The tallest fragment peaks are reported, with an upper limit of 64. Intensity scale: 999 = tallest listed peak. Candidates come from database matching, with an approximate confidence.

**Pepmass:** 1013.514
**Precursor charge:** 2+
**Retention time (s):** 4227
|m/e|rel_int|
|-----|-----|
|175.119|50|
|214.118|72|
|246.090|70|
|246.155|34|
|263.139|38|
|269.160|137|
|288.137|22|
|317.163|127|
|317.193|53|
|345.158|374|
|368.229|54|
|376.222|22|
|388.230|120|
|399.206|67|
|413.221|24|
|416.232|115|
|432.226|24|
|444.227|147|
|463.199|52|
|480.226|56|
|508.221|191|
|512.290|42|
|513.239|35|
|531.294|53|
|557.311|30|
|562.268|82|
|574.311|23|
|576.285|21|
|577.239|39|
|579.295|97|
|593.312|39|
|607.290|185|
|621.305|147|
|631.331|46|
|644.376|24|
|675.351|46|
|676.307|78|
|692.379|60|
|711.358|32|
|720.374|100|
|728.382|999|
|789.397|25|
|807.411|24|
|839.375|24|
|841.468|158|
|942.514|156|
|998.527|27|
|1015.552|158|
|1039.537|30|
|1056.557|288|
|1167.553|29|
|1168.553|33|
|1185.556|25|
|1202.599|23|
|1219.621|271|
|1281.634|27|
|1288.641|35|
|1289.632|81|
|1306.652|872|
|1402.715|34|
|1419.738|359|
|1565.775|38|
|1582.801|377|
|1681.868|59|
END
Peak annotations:
y_1	175.119
b_3	214.118
internal GGM	246.090
y_2	246.155
internal VY	263.139
internal GMV	288.137
a_4	317.163
y_3	317.193
b_4	345.158
internal VYI	376.222
y_4	388.230
a_5	416.232
b_5	444.227
y_5	574.311
a_6	579.295
b_6	607.290
y_6	631.331
a_7	692.379
y_7-NH3	711.358
b_7	720.374
y_7	728.382
b_8-H2O	789.397
b_8	807.411
y_8	841.468
y_9	942.514
y_10-NH3	1039.537
y_10	1056.557
b_11-H2O	1167.553
b_11-H2O isotope	1168.553
b_11	1185.556
y_11-NH3	1202.599
y_11	1219.621
y_12-H2O	1288.641
y_12-NH3	1289.632
y_12	1306.652
y_13-NH3	1402.715
y_13	1419.738
y_14-NH3	1565.775
y_14	1582.801
y_15	1681.868
Top hit: VGGMVYISYNTLPGWAAAR
Assignment confidence: 99%
Other contenders: none close
Theoretical neutral mass: 2025.0142 Da; Bond coverage: 16 of 18; Organism: Synechocystis sp.; Residues whose order the peaks leave open: V1-G3

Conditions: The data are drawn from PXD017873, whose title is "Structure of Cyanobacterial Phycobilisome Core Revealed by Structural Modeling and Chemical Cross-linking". The material is from Synechocystis sp. PCC 6803 substr. GT-S. The study aims to model the structure of the cyanobacterial phycobilisome core and its coupling to the photosystems. Isolated phycobilisome core preparations were cross-linked with an isotope-coded cross-linker, and the cross-links were identified by mass spectrometry. The cross-link restraints were combined with homology modeling. Sample details: treatment: BS3 chemical cross-linking. Digestion was done with trypsin. Mass spectrometer: Q Exactive HF.